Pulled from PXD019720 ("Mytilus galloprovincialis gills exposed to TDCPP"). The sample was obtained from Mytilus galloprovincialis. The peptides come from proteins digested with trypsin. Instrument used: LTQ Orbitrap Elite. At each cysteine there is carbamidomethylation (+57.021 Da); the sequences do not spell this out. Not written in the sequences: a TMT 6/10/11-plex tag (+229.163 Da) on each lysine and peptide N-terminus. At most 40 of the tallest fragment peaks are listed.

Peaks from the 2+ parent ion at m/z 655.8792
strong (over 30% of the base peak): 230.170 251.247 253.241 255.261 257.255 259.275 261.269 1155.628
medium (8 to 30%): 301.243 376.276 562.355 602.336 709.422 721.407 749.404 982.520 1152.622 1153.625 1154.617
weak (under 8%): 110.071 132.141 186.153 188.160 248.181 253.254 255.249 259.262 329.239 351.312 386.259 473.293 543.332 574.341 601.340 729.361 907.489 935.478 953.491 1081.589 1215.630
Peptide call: VGSEFWK (very strong, 99%)
Modified residues: only the fixed ones | Elemental formula: C57[13C]8H97N11[15N]2O15 | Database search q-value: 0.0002 | Measured neutral mass: 1309.744 Da
Peaks accounted for:
  376.276 y1
  562.355 y2
  709.422 y3
  982.520 y6
  329.239 b1
  386.259 b2
  473.293 b3
  602.336 b4
  749.404 b5
  935.478 b6
  907.489 y5-H2O
  301.243 a1
  574.341 a4
  721.407 a5
  230.170 intact tag